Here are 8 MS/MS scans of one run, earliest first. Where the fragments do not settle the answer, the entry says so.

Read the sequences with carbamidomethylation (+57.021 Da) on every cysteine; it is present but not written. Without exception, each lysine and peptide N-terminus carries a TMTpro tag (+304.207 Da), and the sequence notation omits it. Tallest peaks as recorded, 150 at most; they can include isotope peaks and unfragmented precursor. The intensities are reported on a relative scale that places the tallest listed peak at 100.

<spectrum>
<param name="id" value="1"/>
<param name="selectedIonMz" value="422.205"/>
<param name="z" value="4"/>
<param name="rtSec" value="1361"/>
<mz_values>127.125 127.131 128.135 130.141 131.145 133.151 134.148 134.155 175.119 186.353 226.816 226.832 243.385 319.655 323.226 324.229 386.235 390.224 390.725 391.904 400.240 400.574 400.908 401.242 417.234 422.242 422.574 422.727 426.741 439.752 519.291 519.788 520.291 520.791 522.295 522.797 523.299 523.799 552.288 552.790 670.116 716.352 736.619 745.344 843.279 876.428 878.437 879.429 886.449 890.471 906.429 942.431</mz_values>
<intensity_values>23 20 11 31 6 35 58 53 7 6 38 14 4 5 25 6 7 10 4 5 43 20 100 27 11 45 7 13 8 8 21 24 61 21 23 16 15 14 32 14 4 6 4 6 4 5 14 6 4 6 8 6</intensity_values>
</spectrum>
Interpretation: not identified

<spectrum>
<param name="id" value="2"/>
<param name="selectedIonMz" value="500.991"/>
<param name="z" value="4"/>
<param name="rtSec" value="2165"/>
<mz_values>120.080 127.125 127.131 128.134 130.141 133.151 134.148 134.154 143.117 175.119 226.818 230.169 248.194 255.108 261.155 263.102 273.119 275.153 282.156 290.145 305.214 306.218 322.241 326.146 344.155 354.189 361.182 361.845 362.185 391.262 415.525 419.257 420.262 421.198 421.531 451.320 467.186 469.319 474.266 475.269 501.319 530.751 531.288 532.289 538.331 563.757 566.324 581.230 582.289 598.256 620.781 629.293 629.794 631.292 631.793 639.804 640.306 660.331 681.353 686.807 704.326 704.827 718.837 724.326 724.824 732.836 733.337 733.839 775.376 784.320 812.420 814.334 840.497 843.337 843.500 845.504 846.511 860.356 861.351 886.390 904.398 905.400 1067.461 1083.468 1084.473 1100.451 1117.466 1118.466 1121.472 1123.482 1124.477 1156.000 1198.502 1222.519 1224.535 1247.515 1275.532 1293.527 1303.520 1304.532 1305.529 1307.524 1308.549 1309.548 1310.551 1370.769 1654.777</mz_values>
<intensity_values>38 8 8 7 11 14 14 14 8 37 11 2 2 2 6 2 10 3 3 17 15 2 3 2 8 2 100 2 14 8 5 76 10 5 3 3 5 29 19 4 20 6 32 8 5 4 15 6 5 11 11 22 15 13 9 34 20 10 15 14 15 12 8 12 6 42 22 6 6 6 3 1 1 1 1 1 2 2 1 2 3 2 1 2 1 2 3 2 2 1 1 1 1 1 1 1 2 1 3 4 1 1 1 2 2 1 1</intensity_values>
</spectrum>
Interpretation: none found

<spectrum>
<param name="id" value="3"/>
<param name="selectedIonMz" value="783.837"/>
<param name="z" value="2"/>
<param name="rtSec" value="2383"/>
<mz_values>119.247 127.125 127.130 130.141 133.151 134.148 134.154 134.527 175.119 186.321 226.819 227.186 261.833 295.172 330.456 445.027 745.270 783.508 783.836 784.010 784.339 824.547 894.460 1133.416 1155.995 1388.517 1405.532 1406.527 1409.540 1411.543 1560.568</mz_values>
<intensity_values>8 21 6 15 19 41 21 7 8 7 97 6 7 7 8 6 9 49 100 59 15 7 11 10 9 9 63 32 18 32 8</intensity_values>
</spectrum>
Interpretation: unassigned

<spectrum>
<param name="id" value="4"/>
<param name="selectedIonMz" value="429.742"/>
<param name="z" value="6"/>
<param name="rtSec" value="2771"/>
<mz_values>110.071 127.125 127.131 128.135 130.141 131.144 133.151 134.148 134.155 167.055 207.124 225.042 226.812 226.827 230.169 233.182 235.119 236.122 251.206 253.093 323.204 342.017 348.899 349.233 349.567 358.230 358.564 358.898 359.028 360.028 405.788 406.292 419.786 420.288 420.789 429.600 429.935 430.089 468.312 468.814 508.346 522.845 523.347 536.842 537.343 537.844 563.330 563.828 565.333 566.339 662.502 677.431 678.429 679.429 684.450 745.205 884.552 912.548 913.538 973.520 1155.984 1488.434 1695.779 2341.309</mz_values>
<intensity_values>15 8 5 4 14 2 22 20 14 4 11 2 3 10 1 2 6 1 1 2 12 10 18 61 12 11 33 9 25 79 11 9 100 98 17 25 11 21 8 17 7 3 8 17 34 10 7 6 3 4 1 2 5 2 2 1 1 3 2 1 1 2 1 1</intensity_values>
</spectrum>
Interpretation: none found

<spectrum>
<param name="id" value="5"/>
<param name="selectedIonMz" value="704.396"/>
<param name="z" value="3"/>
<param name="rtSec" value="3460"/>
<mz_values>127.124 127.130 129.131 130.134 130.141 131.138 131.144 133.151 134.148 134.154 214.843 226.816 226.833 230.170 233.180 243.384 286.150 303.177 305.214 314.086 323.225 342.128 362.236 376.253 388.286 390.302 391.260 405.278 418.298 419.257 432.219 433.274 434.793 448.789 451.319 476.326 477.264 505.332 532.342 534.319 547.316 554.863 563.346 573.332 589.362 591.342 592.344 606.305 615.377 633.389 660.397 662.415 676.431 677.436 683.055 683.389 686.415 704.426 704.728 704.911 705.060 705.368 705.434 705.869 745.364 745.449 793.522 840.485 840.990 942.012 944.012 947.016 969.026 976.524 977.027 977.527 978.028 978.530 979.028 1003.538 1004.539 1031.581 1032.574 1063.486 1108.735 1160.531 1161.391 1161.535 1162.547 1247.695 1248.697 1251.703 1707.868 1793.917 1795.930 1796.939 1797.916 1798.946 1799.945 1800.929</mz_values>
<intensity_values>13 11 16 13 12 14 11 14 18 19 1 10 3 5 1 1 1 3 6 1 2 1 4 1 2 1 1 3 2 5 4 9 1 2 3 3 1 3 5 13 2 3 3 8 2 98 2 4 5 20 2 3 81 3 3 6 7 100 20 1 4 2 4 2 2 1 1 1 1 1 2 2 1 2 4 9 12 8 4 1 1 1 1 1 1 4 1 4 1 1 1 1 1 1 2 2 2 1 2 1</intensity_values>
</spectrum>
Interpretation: ITKPSWTAADEQR (confidence 65%) / none of these (confidence 35%)
Peak annotations:
127.124: reporter
127.130: reporter
129.131: reporter
130.134: reporter
130.141: reporter
131.138: reporter
131.144: reporter
133.151: reporter
134.148: reporter
134.154: reporter
286.150: y2-NH3
303.177: y2
305.214: whole tag
390.302: a1
418.298: b1
432.219: y3
476.326: b3^2+
840.485: b10^2+
840.990: b10^2+ M+1
969.026: b12^2+
1063.486: y9
1160.531: y10
1161.535: y10 M+1
1162.547: y10 M+2

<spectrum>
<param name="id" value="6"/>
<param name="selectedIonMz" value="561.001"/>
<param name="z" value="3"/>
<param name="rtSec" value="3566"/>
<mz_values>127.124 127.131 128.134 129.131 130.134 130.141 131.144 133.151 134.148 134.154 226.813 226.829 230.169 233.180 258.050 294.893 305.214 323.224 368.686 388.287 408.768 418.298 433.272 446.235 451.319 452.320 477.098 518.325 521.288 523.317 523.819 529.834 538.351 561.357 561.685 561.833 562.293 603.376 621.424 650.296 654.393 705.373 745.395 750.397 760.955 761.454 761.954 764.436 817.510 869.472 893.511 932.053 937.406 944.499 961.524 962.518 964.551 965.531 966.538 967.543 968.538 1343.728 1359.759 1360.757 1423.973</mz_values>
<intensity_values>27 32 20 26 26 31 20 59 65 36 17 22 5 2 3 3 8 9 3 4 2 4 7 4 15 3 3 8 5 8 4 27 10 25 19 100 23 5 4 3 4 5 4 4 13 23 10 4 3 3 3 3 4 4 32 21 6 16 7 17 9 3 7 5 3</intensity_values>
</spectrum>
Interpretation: unassigned

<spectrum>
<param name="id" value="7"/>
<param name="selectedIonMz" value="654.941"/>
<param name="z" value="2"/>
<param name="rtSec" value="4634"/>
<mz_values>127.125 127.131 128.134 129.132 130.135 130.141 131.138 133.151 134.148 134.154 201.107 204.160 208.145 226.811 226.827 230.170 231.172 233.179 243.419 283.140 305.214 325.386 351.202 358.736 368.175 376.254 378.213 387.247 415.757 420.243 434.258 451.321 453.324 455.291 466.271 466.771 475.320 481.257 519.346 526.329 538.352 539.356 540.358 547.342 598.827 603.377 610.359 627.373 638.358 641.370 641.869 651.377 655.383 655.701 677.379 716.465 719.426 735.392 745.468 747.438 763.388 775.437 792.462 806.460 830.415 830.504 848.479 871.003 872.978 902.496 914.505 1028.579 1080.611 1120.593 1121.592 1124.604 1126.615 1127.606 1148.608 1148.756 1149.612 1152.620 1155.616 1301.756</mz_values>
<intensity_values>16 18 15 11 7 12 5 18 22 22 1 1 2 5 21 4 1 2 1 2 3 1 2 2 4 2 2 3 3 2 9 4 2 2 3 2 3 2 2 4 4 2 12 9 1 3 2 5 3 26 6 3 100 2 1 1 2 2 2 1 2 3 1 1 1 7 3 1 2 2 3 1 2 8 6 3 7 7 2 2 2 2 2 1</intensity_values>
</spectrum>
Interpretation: unassigned

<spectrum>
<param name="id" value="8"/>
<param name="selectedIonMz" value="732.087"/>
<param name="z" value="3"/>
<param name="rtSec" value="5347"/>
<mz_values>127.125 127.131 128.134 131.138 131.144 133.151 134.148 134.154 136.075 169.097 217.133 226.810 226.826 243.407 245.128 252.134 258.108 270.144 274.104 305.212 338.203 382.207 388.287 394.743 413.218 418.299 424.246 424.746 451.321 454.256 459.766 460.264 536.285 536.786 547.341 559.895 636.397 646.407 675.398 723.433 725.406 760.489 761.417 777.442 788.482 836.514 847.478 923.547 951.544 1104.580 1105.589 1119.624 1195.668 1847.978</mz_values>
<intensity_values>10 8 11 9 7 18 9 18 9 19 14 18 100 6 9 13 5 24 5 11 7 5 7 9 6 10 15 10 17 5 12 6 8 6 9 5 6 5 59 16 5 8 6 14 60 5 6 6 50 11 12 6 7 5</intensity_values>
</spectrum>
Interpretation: no peptide assigned

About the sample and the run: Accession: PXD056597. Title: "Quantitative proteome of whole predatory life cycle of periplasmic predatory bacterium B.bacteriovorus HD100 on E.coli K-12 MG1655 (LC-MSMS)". Sample source (organism): Bdellovibrio bacteriovorus HD100. Recorded for this sample: strain: HD100 and K-12 MG1655; material: cell pellet; genotype: wild type; medium: Ca/HEPES buffer. Protease for the digest: trypsin. Mass spectrometer used: Orbitrap Fusion Lumos.